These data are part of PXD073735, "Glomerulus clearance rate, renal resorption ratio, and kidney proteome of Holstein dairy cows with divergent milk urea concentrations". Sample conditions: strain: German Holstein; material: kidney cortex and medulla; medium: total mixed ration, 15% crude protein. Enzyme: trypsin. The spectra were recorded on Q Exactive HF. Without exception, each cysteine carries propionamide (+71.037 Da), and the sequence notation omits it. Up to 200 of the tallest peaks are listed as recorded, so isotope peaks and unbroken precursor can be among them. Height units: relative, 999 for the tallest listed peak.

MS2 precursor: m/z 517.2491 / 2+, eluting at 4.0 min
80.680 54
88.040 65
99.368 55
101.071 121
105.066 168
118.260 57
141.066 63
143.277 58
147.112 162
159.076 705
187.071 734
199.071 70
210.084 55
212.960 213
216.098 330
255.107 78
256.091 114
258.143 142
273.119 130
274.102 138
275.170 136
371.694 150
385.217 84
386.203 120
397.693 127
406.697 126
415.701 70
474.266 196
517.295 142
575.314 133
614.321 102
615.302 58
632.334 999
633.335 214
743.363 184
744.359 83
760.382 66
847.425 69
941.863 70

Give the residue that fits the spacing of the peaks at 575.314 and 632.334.
The gap comes to 57.020. The residue that fits is glycine (G), residue mass 57.021.

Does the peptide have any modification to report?
No, none to report.

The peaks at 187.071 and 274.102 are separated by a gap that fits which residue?
The gap equals 87.031 and corresponds to serine (S), which has a residue mass of 87.032.

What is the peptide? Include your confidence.
DASQGTAQQK (prob. 0.99)

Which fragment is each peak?
88.040 (a1), 101.071 (imm(Q)), 147.112 (y1), 159.076 (a2), 187.071 (b2), 216.098 (int. SQ), 255.107 (int. SQG-H2O), 256.091 (b3-H2O), 258.143 (y2-NH3), 273.119 (int. SQG), 274.102 (b3), 275.170 (y2), 371.694 (y7-H2O^2), 385.217 (y3-H2O), 386.203 (y3-NH3), 415.701 (y8-NH3^2), 474.266 (y4), 575.314 (y5), 614.321 (y6-H2O), 615.302 (y6-NH3), 632.334 (y6), 633.335 (y6 13C), 743.363 (y7-NH3), 847.425 (y8)

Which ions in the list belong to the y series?
y1, y2, y4, y5, y6 and y8.

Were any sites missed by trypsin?
No missed sites.